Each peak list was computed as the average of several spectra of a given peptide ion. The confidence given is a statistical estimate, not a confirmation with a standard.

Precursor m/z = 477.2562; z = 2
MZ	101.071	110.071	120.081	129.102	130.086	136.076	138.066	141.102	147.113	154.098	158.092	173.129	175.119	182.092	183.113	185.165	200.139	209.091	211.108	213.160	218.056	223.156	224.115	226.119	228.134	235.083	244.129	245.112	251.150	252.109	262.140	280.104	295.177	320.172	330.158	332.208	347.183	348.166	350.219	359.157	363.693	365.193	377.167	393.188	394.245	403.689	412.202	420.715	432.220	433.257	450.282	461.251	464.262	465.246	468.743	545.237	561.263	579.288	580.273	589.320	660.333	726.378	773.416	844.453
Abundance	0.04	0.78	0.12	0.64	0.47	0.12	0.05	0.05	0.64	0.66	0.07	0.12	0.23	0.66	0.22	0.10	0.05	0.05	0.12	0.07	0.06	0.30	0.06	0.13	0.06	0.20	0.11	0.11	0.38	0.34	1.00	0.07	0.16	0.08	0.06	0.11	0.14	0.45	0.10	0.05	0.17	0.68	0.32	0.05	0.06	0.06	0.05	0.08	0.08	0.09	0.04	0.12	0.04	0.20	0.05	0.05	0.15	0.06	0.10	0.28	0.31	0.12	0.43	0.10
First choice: LNHVLDDK
Estimated probability: 0.55
Other possibilities: LNHLVDDK (0.40)
Assignments (best match): {"262.140": "y2", "110.071": "Imm-H", "365.193": "b3", "147.113": "y1", "129.102": "y1-H2O", "130.086": "y1-NH3", "348.166": "b3-NH3", "252.109": "internal-NH", "377.167": "y3", "589.320": "y5", "465.246": "internal-HVLD", "363.693": "y6++", "347.183": "b3-H2O", "211.108": "b2-NH3", "726.378": "y6", "245.112": "y2-NH3", "244.129": "y2-H2O", "185.165": "internal-VL-CO", "350.219": "internal-HVL", "420.715": "y7++", "213.160": "internal-VL", "228.134": "b2", "224.115": "internal-NH-CO", "200.139": "a2", "412.202": "y7-NH3++", "359.157": "y3-H2O", "468.743": "prec-NH3++", "464.262": "b4"}

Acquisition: The material is from Escherichia coli. Ions fragmented via HCD.